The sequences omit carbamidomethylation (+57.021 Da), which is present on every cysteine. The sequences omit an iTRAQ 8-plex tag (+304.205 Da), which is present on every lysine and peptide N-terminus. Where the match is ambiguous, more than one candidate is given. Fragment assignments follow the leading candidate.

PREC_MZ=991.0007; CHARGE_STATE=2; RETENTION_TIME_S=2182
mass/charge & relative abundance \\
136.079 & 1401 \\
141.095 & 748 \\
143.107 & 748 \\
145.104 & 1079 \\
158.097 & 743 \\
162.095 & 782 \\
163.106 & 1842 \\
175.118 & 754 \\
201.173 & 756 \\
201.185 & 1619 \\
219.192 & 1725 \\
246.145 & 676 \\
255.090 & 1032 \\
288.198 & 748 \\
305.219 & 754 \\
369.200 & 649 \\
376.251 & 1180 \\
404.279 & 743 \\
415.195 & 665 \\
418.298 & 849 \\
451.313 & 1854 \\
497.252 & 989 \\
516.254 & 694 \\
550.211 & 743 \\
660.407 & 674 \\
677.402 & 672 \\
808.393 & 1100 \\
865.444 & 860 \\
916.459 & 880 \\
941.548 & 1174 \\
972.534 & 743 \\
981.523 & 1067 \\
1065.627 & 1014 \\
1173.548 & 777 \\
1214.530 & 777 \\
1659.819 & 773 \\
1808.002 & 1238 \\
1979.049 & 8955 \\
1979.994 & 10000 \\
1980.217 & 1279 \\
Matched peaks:
m/z 175.118: y1+
m/z 376.251: b1+
m/z 1214.530: y10+
Hits:
* AYIDFETAEGEFER - 0.60
Measured neutral mass: 1979.987 Da

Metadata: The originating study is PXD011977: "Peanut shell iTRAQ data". Organism of origin: Arachis hypogaea. The proteins were cleaved with trypsin. These spectra were measured on TripleTOF 5600.